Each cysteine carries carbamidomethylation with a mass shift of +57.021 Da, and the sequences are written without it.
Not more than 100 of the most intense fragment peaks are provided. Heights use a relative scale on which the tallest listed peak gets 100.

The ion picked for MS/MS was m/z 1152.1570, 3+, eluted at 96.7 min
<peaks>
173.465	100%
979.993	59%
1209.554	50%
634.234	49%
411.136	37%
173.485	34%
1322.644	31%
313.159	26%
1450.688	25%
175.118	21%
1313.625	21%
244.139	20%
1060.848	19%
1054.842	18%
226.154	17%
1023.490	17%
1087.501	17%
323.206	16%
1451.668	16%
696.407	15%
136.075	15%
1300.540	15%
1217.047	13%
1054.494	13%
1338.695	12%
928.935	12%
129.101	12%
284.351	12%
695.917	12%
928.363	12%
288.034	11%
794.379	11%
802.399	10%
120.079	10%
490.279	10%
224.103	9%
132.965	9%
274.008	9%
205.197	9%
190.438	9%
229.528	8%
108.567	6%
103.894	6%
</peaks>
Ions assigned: 175.118 = y1 +R | 490.279 = y4 +ALM | 1023.490 = y8 | 1209.554 = y10 +GE | 1322.644 = y11 +I | 1450.688 = y12 +Q | 979.993 = y16^2 | 244.139 = b2 +SR | 411.136 = b3 +S(+79.97) | 1054.494 = y17-18^2 | 313.159 = b3-98 | 634.234 = b6-98 | 226.154 = PK internal | 323.206 = PPK internal | 120.079 = immonium F
Candidate sequences: {"SRS(+79.97)PGS(+79.97)PVGEGTGS(+79.97)PPKWQIGEQEFEALMR": "medium, 70%", "SRS(+79.97)PGS(+79.97)PVGEGT(+79.97)GSPPKWQIGEQEFEALMR": "very low, 10%"}
Too few site-determining ions to place the modification firmly.

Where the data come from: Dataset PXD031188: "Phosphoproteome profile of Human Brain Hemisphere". Organism of origin: Homo sapiens. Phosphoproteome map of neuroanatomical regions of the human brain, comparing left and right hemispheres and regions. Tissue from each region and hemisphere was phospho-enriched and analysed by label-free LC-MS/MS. Sample conditions: material: brain, frontal cortex; hemisphere: left; extract: TiO2 phosphopeptide enrichment. Digestion protease: trypsin. The measurements used Orbitrap Fusion as the mass spectrometer and HCD for fragmentation.